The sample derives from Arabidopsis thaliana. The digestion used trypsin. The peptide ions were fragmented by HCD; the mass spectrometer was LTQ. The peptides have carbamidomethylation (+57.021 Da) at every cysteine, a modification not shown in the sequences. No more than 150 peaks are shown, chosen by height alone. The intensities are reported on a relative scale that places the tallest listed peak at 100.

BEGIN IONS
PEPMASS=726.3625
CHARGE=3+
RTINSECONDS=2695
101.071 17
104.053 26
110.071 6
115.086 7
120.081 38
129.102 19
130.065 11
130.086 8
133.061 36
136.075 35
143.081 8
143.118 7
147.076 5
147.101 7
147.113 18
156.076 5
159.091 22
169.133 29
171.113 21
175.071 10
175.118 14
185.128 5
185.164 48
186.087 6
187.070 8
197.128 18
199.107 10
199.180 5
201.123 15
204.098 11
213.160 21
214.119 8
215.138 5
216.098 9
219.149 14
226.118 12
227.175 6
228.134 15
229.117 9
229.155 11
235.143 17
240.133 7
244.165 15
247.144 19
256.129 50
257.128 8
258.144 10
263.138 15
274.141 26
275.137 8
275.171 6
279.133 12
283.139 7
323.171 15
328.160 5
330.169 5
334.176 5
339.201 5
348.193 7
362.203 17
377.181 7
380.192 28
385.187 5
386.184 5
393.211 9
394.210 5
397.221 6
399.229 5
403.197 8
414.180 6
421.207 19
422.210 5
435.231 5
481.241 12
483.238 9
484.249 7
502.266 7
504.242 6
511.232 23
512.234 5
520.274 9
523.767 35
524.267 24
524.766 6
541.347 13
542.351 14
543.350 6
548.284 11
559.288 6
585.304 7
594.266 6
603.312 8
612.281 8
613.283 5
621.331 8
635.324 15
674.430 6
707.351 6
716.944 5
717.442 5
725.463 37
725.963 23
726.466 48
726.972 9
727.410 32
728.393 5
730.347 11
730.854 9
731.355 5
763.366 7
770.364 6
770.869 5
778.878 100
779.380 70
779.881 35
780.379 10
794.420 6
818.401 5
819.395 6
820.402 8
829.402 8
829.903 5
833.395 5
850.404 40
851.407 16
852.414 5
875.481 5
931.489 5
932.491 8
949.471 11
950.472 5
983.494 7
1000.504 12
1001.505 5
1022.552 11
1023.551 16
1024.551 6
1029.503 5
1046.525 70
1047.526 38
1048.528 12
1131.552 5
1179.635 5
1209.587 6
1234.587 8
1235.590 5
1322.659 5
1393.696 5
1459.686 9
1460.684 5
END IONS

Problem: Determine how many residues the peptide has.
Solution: Residue count: 20.

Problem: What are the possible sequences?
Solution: SSVFVTPPQGMPVSQSWSQK (99%)

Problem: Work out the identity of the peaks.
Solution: 147.113 (y1) | 275.171 (y2) | 362.203 (y3) | 548.284 (y4) | 763.366 (y6) | 850.404 (y7) | 949.471 (y8) | 1046.525 (y9) | 523.767 (y9 2+) | 1234.587 (y11) | 1459.686 (y13) | 730.347 (y13 2+) | 778.878 (y14 2+) | 829.402 (y15 2+) | 175.071 (b2) | 274.141 (b3) | 421.207 (b4) | 520.274 (b5) | 621.331 (b6) | 1000.504 (b10) | 1131.552 (b11) | 129.102 (y1-H2O) | 130.086 (y1-NH3) | 258.144 (y2-NH3) | 1029.503 (y9-NH3) | 770.364 (y14-NH3 2+) | 820.402 (y15-H2O 2+) | 256.129 (b3-H2O) | 403.197 (b4-H2O) | 502.266 (b5-H2O) | 603.312 (b6-H2O) | 147.076 (a2) | 393.211 (a4) | 169.133 (internal PV-CO) | 171.113 (internal TP-CO) | 186.087 (internal QG) | 197.128 (internal PV) | 199.107 (internal TP) | 201.123 (internal VT) | 216.098 (internal SQ) | 219.149 (internal VF-CO) | 226.118 (internal PQ) | 247.144 (internal VF) | 283.139 (internal PQG) | 323.171 (internal PPQ) | 334.176 (internal SVF) | 348.193 (internal FVT) | 380.192 (internal PPQG) | 414.180 (internal PQGM) | 511.232 (internal PPQGM) | 101.071 (Q immonium) | 104.053 (M immonium) | 120.081 (F immonium) | 159.091 (W immonium) | 394.210 (a4 M+1) | 422.210 (b4 M+1) | 512.234 (internal PPQGM M+1) | 524.267 (y9 2+ M+1) | 524.766 (y9 2+ M+2) | 730.854 (y13 2+ M+1) | 731.355 (y13 2+ M+2) | 770.869 (y14-NH3 2+ M+1) | 779.380 (y14 2+ M+1) | 779.881 (y14 2+ M+2) | 780.379 (y14 2+ M+3) | 829.903 (y15 2+ M+1) | 851.407 (y7 M+1) | 852.414 (y7 M+2) | 950.472 (y8 M+1) | 1001.505 (b10 M+1) | 1047.526 (y9 M+1) | 1048.528 (y9 M+2) | 1235.590 (y11 M+1) | 1460.684 (y13 M+1)

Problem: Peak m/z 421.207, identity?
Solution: m/z 421.207 corresponds to b4, i.e. the first 4 residues (SSVF), charge 1+.

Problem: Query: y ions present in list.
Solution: y1, y2, y3, y4, y6, y7, y8, y9, y11, y13, y14 and y15.

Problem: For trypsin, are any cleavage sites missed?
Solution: Missed cleavages: none.

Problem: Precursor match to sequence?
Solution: Theoretical m/z = 726.3614, thus error = +1.6 ppm.